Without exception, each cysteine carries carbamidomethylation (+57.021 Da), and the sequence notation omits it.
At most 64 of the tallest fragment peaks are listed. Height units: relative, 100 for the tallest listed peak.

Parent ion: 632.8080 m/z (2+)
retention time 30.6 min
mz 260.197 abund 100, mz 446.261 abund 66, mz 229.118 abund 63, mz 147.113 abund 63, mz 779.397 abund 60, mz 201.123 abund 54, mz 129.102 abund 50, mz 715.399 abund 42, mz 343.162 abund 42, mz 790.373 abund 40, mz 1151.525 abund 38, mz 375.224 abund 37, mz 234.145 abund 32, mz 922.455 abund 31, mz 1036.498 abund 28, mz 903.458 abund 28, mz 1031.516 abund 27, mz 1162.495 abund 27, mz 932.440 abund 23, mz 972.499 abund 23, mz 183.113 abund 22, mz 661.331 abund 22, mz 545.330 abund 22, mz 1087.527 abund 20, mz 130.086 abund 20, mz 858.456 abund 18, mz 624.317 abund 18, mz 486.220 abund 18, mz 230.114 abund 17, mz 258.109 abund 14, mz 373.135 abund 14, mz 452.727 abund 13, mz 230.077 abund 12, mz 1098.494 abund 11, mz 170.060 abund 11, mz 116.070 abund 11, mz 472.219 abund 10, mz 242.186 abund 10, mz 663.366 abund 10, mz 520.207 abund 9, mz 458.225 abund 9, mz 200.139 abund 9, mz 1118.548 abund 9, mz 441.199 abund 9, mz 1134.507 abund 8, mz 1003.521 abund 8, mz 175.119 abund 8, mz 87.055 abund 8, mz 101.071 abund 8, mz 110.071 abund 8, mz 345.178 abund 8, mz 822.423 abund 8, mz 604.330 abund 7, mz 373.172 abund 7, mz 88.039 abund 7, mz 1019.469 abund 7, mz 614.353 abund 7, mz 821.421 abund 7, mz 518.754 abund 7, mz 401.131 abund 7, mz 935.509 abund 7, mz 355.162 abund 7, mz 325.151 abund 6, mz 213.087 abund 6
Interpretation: LDNEM[+15.9949]TVADLK (prob. 0.99)
PTMs: oxidation on M5
Calculated mass: 1263.6017 Da
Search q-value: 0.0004
Order not shown by the fragments: E4-T6
Identified fragments:
y1: 147.113
y2: 260.197
y3: 375.224
y4: 446.261
y5: 545.330
y8: 922.455
y9: 1036.498
y9²⁺: 518.754
y10: 1151.525
b2: 229.118
b3: 343.162
y1-H2O: 129.102
y1-NH3: 130.086
y2-H2O: 242.186
y8-CH4SO: 858.456
y8-H2O²⁺: 452.727
y9-CH4SO: 972.499
y9-NH3: 1019.469
y10-CH4SO: 1087.527
y10-NH3: 1134.507
b3-H2O: 325.151
a2: 201.123
int(DN): 230.077
imm N: 87.055
imm D: 88.039
Further peaks fit a co-eluting peptide: RFELDELQSK (2+), giving y2 234.145, y5 604.330, b5 661.331, b6 790.373, b7 903.458, b8 1031.516, b9 1118.548

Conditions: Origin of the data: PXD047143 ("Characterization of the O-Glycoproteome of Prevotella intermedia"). Sample organism: Prevotella intermedia ATCC 25611 = DSM 20706. Recorded for this sample: strain: ATCC 25611. Enzyme: trypsin. The spectra come from Orbitrap Fusion Lumos, and fragmentation was by HCD.